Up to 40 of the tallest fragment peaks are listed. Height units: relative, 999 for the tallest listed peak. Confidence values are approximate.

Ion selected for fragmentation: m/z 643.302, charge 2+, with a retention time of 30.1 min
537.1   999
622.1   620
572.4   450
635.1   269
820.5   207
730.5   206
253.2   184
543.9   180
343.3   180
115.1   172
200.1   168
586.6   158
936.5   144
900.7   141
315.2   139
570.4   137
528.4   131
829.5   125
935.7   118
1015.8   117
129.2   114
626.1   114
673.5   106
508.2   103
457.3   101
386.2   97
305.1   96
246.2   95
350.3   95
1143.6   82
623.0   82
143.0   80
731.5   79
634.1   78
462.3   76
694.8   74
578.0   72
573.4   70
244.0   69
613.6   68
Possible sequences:
* [+43.0058]-VGADAVC[+57.0215]HGATGK 80%
* other 20%
What each peak is:
115.1  a_1
129.2  y_1-H2O
143.0  b_1
200.1  b_2
253.2  b_3-H2O
305.1  y_3
386.2  b_4
457.3  b_5
528.4  a_6
543.9  y_11++
570.4  y_6
572.4  y_12++
730.5  y_7
731.5  y_7 iso1
829.5  y_8
900.7  y_9
1015.8  y_10
1143.6  y_12

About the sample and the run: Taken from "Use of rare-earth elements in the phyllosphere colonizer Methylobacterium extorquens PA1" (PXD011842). Organism of origin: Methylorubrum extorquens PA1. Cells lysed in 8 M urea by sonication, reduced with TCEP, alkylated with iodoacetamide, trypsin-digested, C18-desalted; nanoLC on a 50 cm EASY-Spray C18 column, Orbitrap Fusion DDA top-speed with HCD and ion-trap MS2. The sample: strain: PA1; material: bacterial cells. The proteins had been digested by trypsin. Recorded with HCD fragmentation (instrument: Orbitrap Fusion). The fragment scans are low resolution (about ±0.5 m/z).